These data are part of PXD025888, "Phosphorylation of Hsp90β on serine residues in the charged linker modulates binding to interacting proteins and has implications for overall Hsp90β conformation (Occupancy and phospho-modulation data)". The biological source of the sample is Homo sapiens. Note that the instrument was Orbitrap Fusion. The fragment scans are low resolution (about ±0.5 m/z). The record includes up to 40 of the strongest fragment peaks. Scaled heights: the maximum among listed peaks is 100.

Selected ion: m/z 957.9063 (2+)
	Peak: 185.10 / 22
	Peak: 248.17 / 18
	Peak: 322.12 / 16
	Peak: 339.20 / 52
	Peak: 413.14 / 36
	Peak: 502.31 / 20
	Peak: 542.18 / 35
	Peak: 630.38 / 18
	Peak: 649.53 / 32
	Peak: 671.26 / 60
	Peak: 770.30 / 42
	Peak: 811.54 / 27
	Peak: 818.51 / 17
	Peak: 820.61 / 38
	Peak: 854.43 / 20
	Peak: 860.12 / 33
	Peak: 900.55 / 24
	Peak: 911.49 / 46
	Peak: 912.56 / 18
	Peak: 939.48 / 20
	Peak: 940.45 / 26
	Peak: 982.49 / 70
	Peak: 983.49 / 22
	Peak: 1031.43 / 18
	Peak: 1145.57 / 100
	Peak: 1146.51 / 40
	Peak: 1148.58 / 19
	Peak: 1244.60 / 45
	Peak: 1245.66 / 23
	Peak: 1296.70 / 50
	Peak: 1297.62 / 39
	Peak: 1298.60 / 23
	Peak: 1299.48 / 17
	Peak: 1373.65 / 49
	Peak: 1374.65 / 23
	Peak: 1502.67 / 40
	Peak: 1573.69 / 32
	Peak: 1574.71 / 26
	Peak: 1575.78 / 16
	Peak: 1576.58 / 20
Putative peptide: DC[Carbamidomethyl]HEEVYAGSHQYPGR[Label:13C(6)15N(4)], 99%
Calculated mass: 1913.7990 Da; Error: -0.5 ppm; Backbone bonds with an ion: 14 of 15; Organism: Homo sapiens; Observed mass: 1913.798 Da
Fragment matches:
y1: 185.10
a2: 248.17
y3-NH3: 322.12
y3: 339.20
b3: 413.14
y4: 502.31
b4: 542.18
y5: 630.38
b5: 671.26
b6: 770.30
y14-H2O^2: 811.54
y14^2: 820.61
y7: 854.43
y15^2: 900.55
y8: 911.49
y8+i: 912.56
y9: 982.49
y9+i: 983.49
y10: 1145.57
y10+i: 1146.51
b10: 1148.58
y11: 1244.60
y11+i: 1245.66
y12: 1373.65
y12+i: 1374.65
y13: 1502.67
b13: 1576.58